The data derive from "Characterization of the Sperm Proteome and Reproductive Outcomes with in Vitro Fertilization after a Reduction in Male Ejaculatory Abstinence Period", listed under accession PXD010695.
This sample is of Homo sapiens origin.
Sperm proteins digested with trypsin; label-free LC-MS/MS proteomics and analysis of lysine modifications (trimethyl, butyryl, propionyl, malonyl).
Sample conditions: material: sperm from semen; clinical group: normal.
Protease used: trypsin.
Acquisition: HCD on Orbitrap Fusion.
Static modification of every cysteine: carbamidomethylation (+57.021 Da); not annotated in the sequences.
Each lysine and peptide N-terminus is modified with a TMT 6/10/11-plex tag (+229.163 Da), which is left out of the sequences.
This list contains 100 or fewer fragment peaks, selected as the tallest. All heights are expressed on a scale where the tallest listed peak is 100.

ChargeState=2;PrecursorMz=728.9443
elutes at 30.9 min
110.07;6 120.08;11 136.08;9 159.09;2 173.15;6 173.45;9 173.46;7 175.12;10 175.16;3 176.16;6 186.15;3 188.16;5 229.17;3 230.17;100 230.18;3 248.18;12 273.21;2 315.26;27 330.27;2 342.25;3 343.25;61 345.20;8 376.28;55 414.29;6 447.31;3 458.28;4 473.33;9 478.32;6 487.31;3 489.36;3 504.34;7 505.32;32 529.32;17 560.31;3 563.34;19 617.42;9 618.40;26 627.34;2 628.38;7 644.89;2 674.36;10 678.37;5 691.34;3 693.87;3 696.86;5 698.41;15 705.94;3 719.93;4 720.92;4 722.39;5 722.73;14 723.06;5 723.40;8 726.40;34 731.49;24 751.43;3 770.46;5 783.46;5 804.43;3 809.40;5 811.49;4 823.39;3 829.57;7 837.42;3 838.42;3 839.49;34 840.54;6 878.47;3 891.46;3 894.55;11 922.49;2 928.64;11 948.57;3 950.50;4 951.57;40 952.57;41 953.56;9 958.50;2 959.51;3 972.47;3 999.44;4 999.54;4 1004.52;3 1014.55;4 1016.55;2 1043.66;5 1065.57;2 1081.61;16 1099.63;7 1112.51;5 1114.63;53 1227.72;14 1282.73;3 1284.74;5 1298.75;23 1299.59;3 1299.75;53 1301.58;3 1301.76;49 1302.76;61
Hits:
1. LYGYLIEK (99%)
Modified residues: only the fixed ones | Monoisotopic mass: 1455.8743 Da | Error: -0.2 ppm | Backbone bonds with an ion: 7 of 7 | Protein match: Putative malate dehydrogenase 1B (MDH1B, Q5I0G3) | Position in protein: 238-245 | Species: Homo sapiens
Annotation: 136.08 = immonium Y; 230.17 = cleaved tag; 315.26 = a1; 343.25 = b1; 376.28 = y1; 478.32 = a2; 487.31 = y2-18; 505.32 = y2; 563.34 = b3; 618.40 = y3; 698.41 = a4; 719.93 = precursor-18^2; 726.40 = b4; 731.49 = y4; 811.49 = a5; 839.49 = b5; 894.55 = y5; 951.57 = y6; 952.57 = b6; 1081.61 = b7; 1114.63 = y7
Probably mixed in: IADVVLLQK [z=2] - 414.29 = b2; 504.34 = y2; 529.32 = b3; 617.42 = y3; 628.38 = b4; 829.57 = y5; 840.54 = b6; 928.64 = y6; 1043.66 = y7